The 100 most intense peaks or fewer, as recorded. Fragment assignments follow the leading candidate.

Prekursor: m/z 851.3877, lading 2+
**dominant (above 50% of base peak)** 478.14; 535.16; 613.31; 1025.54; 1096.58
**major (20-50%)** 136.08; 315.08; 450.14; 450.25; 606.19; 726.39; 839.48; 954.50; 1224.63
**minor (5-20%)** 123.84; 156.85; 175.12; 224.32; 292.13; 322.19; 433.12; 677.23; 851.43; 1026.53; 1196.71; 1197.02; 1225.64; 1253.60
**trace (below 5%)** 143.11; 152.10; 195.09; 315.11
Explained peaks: 136.08 Y immonium, 175.12 y1+, 292.13 YQ internal, 315.08 b3+, 322.19 y2+, 450.14 a4+, 450.25 y3+, 478.14 b4+, 535.16 b5+, 606.19 b6+, 613.31 y4+, 677.23 b7+, 726.39 y5+, 839.48 y6+, 954.50 y7+, 1025.54 y8+, 1096.58 y9+, 1224.63 y11+
Top candidate: C(cam)GN(-nh3)YGAAADLLYQFR
Conf.: 75%
Other contenders: n/a

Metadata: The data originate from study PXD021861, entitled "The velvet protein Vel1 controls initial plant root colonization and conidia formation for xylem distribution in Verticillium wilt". Organism: Verticillium dahliae JR2. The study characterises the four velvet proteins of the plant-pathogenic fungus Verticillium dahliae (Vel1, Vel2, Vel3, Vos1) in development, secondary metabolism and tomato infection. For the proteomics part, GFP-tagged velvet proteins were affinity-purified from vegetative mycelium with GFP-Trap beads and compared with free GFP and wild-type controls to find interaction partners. The sample: strain: JR2; material: mycelium; medium: potato dextrose medium; time: 72 h growth; extract: GFP-Trap affinity pull-down. The sample was digested using trypsin. MS instrument: Q Exactive HF. The software merged each recognised isotope cluster into one peak at charge 1.